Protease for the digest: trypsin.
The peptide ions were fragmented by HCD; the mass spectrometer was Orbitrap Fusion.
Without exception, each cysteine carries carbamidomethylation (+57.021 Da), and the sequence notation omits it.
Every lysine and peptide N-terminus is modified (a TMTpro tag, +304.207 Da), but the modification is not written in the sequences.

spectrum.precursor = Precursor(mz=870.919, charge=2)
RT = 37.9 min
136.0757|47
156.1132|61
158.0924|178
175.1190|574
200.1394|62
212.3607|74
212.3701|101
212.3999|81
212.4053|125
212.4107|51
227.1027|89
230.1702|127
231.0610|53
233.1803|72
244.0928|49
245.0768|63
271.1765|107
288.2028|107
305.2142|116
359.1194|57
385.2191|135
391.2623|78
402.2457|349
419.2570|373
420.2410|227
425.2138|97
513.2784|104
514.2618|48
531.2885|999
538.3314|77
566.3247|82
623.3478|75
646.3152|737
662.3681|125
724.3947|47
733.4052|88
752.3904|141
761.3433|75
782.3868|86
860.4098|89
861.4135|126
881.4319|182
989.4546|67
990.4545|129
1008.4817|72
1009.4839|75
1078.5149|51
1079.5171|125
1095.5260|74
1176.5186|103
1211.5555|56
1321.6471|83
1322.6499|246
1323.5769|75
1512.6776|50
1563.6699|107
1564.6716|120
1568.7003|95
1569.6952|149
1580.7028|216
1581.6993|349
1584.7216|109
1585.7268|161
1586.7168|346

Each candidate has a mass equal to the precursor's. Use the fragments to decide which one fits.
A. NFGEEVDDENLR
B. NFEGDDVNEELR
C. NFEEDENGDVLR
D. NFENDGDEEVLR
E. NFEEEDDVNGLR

Answer: A, NFGEEVDDENLR.

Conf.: 99%
Matched peaks: y1 = 175.12, y2 = 288.20, y3 = 402.25, y4 = 531.29, y5 = 646.32, y6 = 761.34, y7 = 860.41, y8 = 989.45, b1 = 419.26, b2 = 566.32, b3 = 623.35, b4 = 752.39, b5 = 881.43, b7 = 1095.53, y1-NH3 = 158.09, y2-NH3 = 271.18, y3-NH3 = 385.22, y4-H2O = 513.28, y4-NH3 = 514.26, a1 = 391.26, a2 = 538.33, a4 = 724.39, internal DD = 231.06, internal EN = 244.09, internal DE = 245.08, internal DEN = 359.12, whole tag = 305.21